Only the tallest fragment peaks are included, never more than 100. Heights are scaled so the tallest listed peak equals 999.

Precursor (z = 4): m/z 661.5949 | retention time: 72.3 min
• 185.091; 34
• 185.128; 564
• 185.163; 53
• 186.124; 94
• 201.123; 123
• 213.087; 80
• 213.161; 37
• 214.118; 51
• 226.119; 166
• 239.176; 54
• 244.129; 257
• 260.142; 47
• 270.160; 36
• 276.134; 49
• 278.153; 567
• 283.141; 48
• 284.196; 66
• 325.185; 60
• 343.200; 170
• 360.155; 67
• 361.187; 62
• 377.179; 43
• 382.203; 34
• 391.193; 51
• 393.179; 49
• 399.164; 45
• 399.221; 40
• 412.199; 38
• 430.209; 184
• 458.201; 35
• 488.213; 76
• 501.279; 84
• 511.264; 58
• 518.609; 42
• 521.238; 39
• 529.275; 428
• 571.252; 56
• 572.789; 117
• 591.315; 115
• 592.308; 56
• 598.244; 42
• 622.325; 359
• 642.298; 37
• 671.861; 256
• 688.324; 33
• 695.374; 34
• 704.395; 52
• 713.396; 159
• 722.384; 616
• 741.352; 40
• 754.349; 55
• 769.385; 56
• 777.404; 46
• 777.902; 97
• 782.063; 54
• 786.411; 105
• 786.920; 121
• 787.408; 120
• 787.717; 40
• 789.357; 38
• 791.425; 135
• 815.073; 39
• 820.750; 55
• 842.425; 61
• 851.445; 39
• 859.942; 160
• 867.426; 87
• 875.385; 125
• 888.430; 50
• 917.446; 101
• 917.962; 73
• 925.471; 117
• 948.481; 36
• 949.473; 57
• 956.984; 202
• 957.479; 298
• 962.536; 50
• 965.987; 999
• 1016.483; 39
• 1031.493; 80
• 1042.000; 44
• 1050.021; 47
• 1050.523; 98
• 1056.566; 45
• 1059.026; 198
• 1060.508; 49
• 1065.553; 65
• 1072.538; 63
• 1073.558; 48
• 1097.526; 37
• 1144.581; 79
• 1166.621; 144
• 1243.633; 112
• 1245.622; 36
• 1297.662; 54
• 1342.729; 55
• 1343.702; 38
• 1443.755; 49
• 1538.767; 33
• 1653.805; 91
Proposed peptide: ALVDKWPDFQTVVIRPQEQDMK
Reliability: very strong
Other contenders: none
Modified residues: none; Molecular formula: C119H187N31O35S; Precursor error: -0.8 ppm; Bonds covered: 17 of 21; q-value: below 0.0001; Observed mass: 2642.350 Da
Peak annotations:
185.091  int PD-28
185.128  b2
185.163  int LV-28
201.123  int TV
213.087  int PD
213.161  int LV
226.119  int PQ
244.129  int DK
260.142  y2-18
276.134  int FQ
278.153  y2
284.196  b3
343.200  int VDK
360.155  int PDF
377.179  int FQT
382.203  y9^3
393.179  y3
399.164  int WPD
399.221  b4
430.209  int DKW
488.213  int PDFQ
511.264  int RPQE
521.238  y4
529.275  int VDKW
572.789  y9^2
598.244  int PQEQD
622.325  y10^2
671.861  y11^2
688.324  int PDFQTV
713.396  b6
722.384  y12^2
777.404  y13-18^2
777.902  y13-17^2
786.411  y13^2
851.445  y14-17^2
859.942  y14^2
875.385  y7
917.446  y15^2
925.471  b8
956.984  y16-18^2
957.479  y16-17^2
965.987  y16^2
1031.493  y8
1050.021  y17-18^2
1050.523  y17-17^2
1059.026  y17^2
1072.538  b9
1144.581  y9
1243.633  y10
1342.729  y11
1443.755  y12

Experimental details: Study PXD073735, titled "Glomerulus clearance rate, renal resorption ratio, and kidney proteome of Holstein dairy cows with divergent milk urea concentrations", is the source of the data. The specimen is from Bos taurus. Experimental condition: strain: German Holstein; material: kidney cortex and medulla; medium: total mixed ration, 15% crude protein. Cleavage enzyme: trypsin. Run on Q Exactive HF.